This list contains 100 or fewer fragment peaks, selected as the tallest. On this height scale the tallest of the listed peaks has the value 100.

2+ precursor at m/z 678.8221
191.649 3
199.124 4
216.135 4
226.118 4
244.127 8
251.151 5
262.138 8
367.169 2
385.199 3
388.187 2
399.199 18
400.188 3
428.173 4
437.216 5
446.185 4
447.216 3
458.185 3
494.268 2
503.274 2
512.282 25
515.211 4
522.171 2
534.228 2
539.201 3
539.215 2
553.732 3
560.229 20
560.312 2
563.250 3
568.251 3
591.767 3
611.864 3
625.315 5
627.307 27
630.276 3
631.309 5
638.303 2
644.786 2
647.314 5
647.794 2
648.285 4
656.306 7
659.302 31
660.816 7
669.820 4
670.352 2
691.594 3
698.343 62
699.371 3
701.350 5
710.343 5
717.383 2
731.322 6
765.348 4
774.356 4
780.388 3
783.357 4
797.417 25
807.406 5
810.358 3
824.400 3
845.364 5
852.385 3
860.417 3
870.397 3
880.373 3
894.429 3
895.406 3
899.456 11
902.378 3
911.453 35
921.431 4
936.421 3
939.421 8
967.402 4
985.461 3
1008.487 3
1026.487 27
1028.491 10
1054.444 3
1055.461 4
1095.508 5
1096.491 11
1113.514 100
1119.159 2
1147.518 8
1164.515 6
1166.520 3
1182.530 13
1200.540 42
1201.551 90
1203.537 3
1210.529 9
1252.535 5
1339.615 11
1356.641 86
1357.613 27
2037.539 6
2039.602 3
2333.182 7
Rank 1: (+57.02)-VSSDNVADLHDK - 0.90
Elemental formula: C55H89N17O23 | Error: -1.5 ppm | Organism: Mus musculus | Observed mass: 1355.630 Da
Assignments: 1113.514 = y10, 1356.641 = p, 698.343 = y6, 1200.540 = y11, 911.453 = y8, 659.302 = b6, 1026.487 = y9, 627.307 = y5, 512.282 = y4, 797.417 = y7, 560.229 = b5, 399.199 = y3, 1182.530 = y11-H2O, 1096.491 = y10-NH3, 1210.529 = b11, 262.138 = y2, 244.127 = b2, 251.151 = LH internal, 845.364 = b8, 1095.508 = b10, 437.216 = ADLH internal, 446.185 = b4, 216.135 = a2, 669.820 = p-H2O++, 226.118 = b2-H2O, 428.173 = b4-H2O, 780.388 = y7-NH3, 591.767 = y11-H2O++, 1008.487 = y9-H2O, 894.429 = y8-NH3, 494.268 = y4-H2O

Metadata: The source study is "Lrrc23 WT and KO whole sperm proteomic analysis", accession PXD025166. Sample species: Mus musculus. Sample details: material: sperm; genotype: wild type; extract: urea lysate, trypsin digest. Digestion enzyme: trypsin. Measured on timsTOF Pro.